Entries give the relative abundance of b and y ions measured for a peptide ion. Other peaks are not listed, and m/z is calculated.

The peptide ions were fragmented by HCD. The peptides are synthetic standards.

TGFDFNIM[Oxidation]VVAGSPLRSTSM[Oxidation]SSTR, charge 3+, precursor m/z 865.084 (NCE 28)
mz = 159.076 int = 12 annotation = b2
mz = 175.119 int = 3 annotation = y1
mz = 306.145 int = 12 annotation = b3
mz = 421.172 int = 34 annotation = b4
mz = 568.240 int = 11 annotation = b5
mz = 619.812 int = 11 annotation = y11++
mz = 663.328 int = 6 annotation = y12++
mz = 682.283 int = 8 annotation = b6
mz = 691.838 int = 32 annotation = y13++
mz = 727.357 int = 53 annotation = y14++
mz = 776.891 int = 51 annotation = y15++
mz = 795.367 int = 13 annotation = b7
mz = 826.425 int = 38 annotation = y16++
mz = 899.943 int = 100 annotation = y17++
mz = 956.485 int = 46 annotation = y18++
mz = 1013.506 int = 57 annotation = y19++
mz = 1041.471 int = 3 annotation = b9
mz = 1087.041 int = 28 annotation = y20++
mz = 1140.539 int = 3 annotation = b10
mz = 1144.554 int = 32 annotation = y21++
mz = 1218.088 int = 3 annotation = y22++

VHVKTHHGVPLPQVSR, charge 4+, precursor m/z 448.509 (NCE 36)
mz = 175.119 int = 26 annotation = y1
mz = 237.135 int = 94 annotation = b2
mz = 262.151 int = 24 annotation = y2
mz = 293.669 int = 41 annotation = y5++
mz = 299.500 int = 2 annotation = b8+++
mz = 336.203 int = 26 annotation = b3
mz = 361.219 int = 61 annotation = y3
mz = 420.235 int = 2 annotation = b7++
mz = 448.746 int = 51 annotation = b8++
mz = 489.278 int = 75 annotation = y4
mz = 498.280 int = 70 annotation = b9++
mz = 546.807 int = 4 annotation = b10++
mz = 586.331 int = 100 annotation = y5
mz = 603.349 int = 11 annotation = b11++
mz = 995.553 int = 8 annotation = b9

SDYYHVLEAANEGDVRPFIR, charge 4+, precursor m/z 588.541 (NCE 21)
mz = 203.066 int = 34 annotation = b2
mz = 333.630 int = 1 annotation = b5++
mz = 366.130 int = 4 annotation = b3
mz = 383.164 int = 5 annotation = b6++
mz = 394.250 int = 20 annotation = y6++
mz = 401.547 int = 5 annotation = y10+++
mz = 425.226 int = 6 annotation = y11+++
mz = 439.706 int = 9 annotation = b7++
mz = 448.905 int = 5 annotation = y12+++
mz = 451.764 int = 1 annotation = y7++
mz = 480.275 int = 17 annotation = y8++
mz = 491.920 int = 2 annotation = y13+++
mz = 504.227 int = 13 annotation = b8++
mz = 529.614 int = 2 annotation = y14+++
mz = 532.324 int = 1 annotation = y4
mz = 539.746 int = 19 annotation = b9++
mz = 544.796 int = 17 annotation = y9++
mz = 562.637 int = 2 annotation = y15+++
mz = 575.264 int = 11 annotation = b10++
mz = 601.817 int = 66 annotation = y10++
mz = 608.323 int = 9 annotation = y16+++
mz = 632.286 int = 2 annotation = b11++
mz = 637.336 int = 33 annotation = y11++
mz = 662.678 int = 23 annotation = y17+++
mz = 666.252 int = 3 annotation = b5
mz = 672.855 int = 40 annotation = y12++
mz = 696.807 int = 3 annotation = b12++
mz = 717.032 int = 100 annotation = y18+++
mz = 737.376 int = 30 annotation = y13++
mz = 755.375 int = 17 annotation = y19+++
mz = 765.320 int = 8 annotation = b6
mz = 782.831 int = 1 annotation = b14++
mz = 793.918 int = 8 annotation = y14++
mz = 843.452 int = 3 annotation = y15++
mz = 878.404 int = 6 annotation = b7
mz = 1007.447 int = 8 annotation = b8
mz = 1078.484 int = 8 annotation = b9
mz = 1149.521 int = 2 annotation = b10

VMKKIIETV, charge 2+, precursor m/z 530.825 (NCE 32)
mz = 118.086 int = 44 annotation = y1
mz = 219.134 int = 100 annotation = y2
mz = 231.116 int = 22 annotation = b2
mz = 348.177 int = 7 annotation = y3
mz = 357.241 int = 3 annotation = b6++
mz = 359.211 int = 5 annotation = b3
mz = 415.771 int = 9 annotation = y7++
mz = 421.762 int = 5 annotation = b7++
mz = 461.261 int = 2 annotation = y4
mz = 472.286 int = 32 annotation = b8++
mz = 481.291 int = 51 annotation = y8++
mz = 487.306 int = 17 annotation = b4
mz = 574.345 int = 2 annotation = y5
mz = 600.390 int = 32 annotation = b5
mz = 702.440 int = 28 annotation = y6
mz = 713.474 int = 69 annotation = b6
mz = 830.535 int = 81 annotation = y7
mz = 842.517 int = 37 annotation = b7
mz = 943.565 int = 23 annotation = b8
mz = 961.575 int = 30 annotation = y8

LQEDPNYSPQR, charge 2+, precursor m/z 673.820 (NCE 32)
mz = 175.119 int = 6 annotation = y1
mz = 242.150 int = 40 annotation = b2
mz = 303.178 int = 1 annotation = y2
mz = 371.193 int = 6 annotation = b3
mz = 400.230 int = 16 annotation = y3
mz = 431.214 int = 7 annotation = y7++
mz = 486.219 int = 5 annotation = b4
mz = 487.262 int = 19 annotation = y4
mz = 488.728 int = 1 annotation = y8++
mz = 617.278 int = 1 annotation = y10++
mz = 650.326 int = 8 annotation = y5
mz = 697.315 int = 1 annotation = b6
mz = 764.369 int = 5 annotation = y6
mz = 860.378 int = 1 annotation = b7
mz = 861.421 int = 100 annotation = y7
mz = 976.448 int = 16 annotation = y8
mz = 1105.491 int = 36 annotation = y9
mz = 1233.549 int = 1 annotation = y10